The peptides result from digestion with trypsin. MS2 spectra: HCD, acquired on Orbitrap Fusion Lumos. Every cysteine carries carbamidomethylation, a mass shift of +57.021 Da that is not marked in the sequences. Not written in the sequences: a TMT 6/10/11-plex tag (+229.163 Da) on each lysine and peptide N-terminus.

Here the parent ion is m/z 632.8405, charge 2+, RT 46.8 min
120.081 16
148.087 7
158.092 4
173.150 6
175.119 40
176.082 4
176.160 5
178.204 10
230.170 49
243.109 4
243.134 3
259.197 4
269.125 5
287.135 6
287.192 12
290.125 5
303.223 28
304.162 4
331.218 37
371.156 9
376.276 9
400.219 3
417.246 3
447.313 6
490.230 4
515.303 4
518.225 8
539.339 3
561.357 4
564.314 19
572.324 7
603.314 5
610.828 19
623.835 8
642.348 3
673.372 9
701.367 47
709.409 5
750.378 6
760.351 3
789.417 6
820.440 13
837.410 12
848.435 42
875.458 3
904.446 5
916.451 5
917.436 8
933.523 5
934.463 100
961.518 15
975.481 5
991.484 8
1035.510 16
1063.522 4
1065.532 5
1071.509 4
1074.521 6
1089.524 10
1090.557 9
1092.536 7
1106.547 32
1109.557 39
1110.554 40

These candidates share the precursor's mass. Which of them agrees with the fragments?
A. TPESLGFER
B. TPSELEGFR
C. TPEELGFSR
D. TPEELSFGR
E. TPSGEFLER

E: TPSGEFLER.

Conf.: 99%
Peak labels: y1+ +R at 175.119 | y2+ +E at 304.162 | y3+ +L at 417.246 | y4+ +F at 564.314 | y6+ +GE at 750.378 | y7+ +S at 837.410 | y8+ +P at 934.463 | b1+ +T at 331.218 | b3+ +PS at 515.303 | b4+ +G at 572.324 | b5+ +E at 701.367 | b6+ +F at 848.435 | b7+ +L at 961.518 | b8+ +E at 1090.557 | y1-NH3+ at 158.092 | y2-NH3+ at 287.135 | y3-NH3+ at 400.219 | y8-H2O+ at 916.451 | y8-NH3+ at 917.436 | a1+ at 303.223 | a5+ at 673.372 | a6+ at 820.440 | a7+ at 933.523 | precursor-H2O++ at 623.835 | internal LE at 243.134 | internal PSGE at 371.156 | internal PSGEF at 518.225 | immonium F at 120.081 | cleaved tag at 230.170